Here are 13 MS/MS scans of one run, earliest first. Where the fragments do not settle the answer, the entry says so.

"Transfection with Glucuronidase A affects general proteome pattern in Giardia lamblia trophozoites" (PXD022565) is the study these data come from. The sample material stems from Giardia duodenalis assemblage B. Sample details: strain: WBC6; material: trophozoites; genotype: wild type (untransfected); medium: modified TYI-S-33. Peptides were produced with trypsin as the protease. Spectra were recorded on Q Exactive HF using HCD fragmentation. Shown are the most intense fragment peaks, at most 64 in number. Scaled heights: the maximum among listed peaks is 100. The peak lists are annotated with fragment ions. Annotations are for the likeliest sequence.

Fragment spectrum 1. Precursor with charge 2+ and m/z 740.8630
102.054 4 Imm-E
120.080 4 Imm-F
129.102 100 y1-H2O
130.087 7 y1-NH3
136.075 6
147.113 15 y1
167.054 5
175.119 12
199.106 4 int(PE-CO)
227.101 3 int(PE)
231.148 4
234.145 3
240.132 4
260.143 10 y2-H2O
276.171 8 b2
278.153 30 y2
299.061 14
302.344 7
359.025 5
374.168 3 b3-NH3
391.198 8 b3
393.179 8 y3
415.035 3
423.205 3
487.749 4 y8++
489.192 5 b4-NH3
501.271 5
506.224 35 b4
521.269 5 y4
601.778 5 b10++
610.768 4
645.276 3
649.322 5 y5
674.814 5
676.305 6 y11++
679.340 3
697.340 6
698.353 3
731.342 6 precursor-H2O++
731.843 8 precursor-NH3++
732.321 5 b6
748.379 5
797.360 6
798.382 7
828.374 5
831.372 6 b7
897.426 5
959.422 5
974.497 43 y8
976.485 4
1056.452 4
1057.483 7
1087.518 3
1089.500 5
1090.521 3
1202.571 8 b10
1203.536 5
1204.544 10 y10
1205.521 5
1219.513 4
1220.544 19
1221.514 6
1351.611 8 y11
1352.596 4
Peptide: KFDDPEVQKDMK as its M+1 isotope
P(correct): 0.99

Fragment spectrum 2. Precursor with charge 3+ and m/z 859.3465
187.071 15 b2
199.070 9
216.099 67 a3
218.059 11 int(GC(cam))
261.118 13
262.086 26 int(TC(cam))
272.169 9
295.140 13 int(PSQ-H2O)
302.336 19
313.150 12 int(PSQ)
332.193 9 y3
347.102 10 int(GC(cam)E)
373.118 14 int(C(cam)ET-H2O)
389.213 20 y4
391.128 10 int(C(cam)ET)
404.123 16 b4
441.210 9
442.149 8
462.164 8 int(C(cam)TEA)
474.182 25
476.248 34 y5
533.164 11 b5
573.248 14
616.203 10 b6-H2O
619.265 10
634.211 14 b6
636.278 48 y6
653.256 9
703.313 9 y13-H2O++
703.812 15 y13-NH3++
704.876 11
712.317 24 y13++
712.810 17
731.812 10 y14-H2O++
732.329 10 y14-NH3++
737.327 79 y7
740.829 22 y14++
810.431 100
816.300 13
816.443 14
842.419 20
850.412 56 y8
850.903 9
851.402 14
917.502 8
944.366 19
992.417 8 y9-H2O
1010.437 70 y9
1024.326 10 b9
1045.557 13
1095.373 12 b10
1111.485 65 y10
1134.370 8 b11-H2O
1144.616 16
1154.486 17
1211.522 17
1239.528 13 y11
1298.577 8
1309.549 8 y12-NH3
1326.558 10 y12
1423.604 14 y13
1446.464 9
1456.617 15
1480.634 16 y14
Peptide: DAGC(cam)ETC(cam)TEAGPSQTC(cam)LTC(cam)SGGQK as its M+1 isotope
P(correct): 0.99

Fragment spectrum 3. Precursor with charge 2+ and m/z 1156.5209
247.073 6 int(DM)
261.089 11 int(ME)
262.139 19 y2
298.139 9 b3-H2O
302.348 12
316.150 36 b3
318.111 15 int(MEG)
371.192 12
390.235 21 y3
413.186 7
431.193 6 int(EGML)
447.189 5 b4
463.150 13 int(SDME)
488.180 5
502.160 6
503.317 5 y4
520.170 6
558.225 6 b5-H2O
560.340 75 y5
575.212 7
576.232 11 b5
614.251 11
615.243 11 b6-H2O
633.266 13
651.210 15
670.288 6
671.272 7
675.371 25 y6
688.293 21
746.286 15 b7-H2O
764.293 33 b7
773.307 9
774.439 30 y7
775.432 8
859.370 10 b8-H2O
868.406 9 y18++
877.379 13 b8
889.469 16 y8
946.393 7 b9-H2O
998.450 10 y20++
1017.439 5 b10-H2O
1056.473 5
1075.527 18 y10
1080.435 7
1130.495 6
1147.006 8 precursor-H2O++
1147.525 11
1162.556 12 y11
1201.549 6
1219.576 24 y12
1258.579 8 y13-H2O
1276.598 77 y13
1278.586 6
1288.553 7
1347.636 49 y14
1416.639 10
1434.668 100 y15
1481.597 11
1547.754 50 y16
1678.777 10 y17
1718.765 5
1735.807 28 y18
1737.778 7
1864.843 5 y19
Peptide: LSDMEGMLSAGGSGEDVDGLKDK as its M+1 isotope
P(correct): 0.99

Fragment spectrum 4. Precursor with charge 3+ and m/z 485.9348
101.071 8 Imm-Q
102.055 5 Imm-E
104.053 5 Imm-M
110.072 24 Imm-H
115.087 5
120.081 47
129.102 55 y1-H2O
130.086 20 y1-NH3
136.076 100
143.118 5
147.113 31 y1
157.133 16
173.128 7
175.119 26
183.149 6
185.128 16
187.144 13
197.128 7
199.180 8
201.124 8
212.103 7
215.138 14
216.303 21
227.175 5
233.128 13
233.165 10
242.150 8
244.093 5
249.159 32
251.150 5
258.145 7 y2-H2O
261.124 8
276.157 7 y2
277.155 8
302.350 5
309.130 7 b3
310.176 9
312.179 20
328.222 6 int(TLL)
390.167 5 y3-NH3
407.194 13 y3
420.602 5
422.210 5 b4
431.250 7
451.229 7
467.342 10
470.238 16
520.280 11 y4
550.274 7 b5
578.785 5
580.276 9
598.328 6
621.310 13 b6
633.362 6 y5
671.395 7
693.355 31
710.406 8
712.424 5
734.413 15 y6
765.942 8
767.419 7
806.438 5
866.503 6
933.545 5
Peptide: NGHLQAVTLLMEK as its M+2 isotope
P(correct): 0.99

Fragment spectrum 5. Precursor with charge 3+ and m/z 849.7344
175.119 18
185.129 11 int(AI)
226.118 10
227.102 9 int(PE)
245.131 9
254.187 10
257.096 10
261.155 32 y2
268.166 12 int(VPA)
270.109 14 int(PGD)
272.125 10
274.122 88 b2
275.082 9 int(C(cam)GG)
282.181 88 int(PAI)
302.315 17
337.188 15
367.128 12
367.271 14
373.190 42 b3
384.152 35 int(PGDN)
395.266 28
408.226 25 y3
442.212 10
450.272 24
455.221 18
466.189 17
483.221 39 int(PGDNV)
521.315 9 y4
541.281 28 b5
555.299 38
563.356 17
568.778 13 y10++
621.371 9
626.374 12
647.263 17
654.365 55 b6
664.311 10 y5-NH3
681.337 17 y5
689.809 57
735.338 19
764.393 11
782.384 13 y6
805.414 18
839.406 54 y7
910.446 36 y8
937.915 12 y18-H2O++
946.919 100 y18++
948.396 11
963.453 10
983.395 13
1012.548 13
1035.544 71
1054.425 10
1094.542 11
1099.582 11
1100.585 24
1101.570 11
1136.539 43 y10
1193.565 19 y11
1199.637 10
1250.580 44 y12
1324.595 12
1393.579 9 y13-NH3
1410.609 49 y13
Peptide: IC(cam)VPAIPGDNVC(cam)GGPEAGTC(cam)LFNK as its M+1 isotope
P(correct): 0.99

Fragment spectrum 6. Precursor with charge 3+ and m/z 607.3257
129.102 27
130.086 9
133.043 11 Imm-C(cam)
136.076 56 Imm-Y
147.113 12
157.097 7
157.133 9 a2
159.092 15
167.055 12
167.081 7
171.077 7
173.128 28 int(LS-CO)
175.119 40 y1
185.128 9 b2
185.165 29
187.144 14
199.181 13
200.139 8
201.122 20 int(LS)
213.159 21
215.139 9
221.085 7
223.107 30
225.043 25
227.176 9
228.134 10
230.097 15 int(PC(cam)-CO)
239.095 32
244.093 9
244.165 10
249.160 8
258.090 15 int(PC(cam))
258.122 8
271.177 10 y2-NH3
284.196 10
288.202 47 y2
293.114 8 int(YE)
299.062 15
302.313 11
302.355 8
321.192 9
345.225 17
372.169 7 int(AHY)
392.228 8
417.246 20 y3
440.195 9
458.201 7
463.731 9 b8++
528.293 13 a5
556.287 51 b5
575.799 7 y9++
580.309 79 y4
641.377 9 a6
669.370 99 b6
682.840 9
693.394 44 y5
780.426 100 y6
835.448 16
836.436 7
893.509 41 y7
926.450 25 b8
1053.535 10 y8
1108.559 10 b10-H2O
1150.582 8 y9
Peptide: IAAHYIPC(cam)LSLYELR as its M+1 isotope
P(correct): 0.99

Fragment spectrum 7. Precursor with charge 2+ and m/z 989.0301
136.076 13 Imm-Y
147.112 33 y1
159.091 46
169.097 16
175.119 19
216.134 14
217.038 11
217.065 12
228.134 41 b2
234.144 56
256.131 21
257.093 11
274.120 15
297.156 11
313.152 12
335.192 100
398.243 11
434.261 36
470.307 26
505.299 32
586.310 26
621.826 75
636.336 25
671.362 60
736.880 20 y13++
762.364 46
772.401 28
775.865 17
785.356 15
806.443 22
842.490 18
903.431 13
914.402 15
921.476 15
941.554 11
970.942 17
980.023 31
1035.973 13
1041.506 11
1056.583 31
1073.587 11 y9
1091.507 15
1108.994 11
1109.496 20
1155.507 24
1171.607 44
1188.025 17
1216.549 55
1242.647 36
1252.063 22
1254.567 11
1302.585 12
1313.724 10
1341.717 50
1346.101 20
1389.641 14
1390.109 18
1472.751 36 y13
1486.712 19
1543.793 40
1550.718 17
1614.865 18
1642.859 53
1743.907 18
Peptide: LNIYDNGIETDNLLLQK as its M+1 isotope
P(correct): 0.20
Competing matches: GIKIFSM(ox)QNGAQKRPER as its M+1 isotope - 0.05

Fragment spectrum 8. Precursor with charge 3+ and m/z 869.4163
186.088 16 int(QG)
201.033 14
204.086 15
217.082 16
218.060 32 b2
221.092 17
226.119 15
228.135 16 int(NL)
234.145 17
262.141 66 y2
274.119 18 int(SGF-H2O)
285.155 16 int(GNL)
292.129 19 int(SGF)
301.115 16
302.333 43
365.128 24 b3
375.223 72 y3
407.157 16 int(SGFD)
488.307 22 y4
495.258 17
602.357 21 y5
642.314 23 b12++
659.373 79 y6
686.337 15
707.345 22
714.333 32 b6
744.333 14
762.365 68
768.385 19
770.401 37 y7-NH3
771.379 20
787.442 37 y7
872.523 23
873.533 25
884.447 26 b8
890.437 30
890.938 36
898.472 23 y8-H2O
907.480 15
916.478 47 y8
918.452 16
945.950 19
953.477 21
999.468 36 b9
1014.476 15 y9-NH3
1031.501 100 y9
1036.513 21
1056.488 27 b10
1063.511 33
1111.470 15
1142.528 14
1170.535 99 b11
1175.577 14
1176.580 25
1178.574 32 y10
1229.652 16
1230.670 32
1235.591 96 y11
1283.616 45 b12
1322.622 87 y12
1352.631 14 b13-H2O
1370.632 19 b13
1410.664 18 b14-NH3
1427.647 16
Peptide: GC(cam)FVLHGLDGNLSGFDEQGNILDK as its M+1 isotope
P(correct): 0.99

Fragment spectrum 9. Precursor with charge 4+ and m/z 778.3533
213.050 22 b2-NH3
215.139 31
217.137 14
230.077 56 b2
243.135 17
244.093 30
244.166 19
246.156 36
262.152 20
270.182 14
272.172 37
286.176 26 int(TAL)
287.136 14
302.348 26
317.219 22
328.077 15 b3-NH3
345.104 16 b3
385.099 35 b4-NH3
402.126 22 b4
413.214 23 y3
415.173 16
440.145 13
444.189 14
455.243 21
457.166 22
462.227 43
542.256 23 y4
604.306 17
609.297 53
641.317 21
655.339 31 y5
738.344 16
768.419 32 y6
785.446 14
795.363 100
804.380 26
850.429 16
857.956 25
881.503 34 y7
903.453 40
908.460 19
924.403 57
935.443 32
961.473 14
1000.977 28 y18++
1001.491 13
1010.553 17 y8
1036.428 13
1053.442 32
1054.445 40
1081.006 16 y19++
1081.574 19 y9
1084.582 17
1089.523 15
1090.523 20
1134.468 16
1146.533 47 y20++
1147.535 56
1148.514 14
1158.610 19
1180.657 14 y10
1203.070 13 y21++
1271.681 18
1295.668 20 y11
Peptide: DNDGMTALMC(cam)AAMHGHTDVAELLLEHEK as its M+1 isotope
P(correct): 0.99

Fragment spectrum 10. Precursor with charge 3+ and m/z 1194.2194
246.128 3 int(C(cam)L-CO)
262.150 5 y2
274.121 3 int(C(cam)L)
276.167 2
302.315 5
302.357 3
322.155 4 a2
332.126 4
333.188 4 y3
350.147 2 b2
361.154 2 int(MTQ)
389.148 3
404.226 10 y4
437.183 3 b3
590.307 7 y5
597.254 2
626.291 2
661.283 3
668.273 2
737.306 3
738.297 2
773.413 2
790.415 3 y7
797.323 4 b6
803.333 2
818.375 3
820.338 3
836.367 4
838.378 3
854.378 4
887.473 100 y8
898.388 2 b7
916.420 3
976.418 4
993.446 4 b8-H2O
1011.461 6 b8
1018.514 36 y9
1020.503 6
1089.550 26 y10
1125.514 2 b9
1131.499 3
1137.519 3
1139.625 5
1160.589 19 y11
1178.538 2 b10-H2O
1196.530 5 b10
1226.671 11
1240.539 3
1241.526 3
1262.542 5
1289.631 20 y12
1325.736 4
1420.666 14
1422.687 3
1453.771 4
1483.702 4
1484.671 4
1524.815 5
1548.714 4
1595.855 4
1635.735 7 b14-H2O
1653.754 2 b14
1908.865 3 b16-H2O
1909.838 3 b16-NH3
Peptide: WYSMTQTINATEQVC(cam)LSQM(ox)EAAMPSLWAASR as its M+3 isotope
P(correct): 0.98

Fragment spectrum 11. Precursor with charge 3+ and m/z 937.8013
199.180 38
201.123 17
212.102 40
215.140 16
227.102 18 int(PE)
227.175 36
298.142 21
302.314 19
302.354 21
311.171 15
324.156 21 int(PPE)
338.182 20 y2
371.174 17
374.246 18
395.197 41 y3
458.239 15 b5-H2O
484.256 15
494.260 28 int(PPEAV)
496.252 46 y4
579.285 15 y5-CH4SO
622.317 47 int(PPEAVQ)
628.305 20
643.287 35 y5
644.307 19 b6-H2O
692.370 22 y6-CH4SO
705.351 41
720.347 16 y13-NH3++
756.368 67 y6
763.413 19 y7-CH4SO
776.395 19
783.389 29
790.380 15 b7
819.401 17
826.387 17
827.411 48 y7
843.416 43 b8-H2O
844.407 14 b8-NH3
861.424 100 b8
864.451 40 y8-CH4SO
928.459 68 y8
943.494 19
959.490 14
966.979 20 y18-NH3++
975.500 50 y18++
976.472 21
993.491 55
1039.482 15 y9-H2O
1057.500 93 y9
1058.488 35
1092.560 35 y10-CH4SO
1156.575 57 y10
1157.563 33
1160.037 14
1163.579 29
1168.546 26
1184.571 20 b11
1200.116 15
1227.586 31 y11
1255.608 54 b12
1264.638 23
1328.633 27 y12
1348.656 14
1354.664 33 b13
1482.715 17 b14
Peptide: LGFGTWQAPPEAVQTAVETALM(ox)TGYR as its M+1 isotope
P(correct): 0.99

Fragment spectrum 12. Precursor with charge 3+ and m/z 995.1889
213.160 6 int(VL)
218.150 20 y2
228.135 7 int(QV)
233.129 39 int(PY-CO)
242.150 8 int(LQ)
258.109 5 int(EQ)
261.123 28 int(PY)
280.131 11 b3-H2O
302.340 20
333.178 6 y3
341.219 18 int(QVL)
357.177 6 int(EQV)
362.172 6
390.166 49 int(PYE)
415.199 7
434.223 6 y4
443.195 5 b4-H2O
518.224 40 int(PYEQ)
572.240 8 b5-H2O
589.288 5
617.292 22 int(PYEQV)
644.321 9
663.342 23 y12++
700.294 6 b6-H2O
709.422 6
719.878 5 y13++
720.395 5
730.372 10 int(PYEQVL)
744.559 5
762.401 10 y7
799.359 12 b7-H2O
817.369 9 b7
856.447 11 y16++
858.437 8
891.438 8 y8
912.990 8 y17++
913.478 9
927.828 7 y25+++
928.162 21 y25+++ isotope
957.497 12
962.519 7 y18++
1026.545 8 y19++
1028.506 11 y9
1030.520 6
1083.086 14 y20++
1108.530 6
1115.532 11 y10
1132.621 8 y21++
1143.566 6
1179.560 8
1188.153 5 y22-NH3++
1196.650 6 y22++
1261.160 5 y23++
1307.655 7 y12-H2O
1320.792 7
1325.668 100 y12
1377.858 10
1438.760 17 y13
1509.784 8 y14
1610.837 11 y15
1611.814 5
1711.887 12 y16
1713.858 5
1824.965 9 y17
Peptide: EAPYEQVLQVITTALPLSHESLQTDAK as its M+2 isotope
P(correct): 0.99

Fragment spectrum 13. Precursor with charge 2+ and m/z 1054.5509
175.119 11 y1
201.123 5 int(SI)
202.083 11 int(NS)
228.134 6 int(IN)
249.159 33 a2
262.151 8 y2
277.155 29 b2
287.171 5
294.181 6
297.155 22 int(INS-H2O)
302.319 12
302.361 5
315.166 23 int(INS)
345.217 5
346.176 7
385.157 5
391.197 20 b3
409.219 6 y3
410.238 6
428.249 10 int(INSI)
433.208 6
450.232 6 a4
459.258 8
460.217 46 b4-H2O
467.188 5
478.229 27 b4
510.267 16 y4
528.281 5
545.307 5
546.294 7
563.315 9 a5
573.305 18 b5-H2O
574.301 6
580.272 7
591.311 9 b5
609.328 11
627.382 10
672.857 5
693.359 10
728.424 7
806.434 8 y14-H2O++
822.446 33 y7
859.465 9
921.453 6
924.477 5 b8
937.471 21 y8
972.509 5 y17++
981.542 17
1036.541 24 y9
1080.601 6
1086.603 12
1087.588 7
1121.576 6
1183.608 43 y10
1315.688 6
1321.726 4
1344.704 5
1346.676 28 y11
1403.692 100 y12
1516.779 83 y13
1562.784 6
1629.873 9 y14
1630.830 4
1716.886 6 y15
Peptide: YINSIIGYFVDNVVTFSR as its M+1 isotope
P(correct): 0.99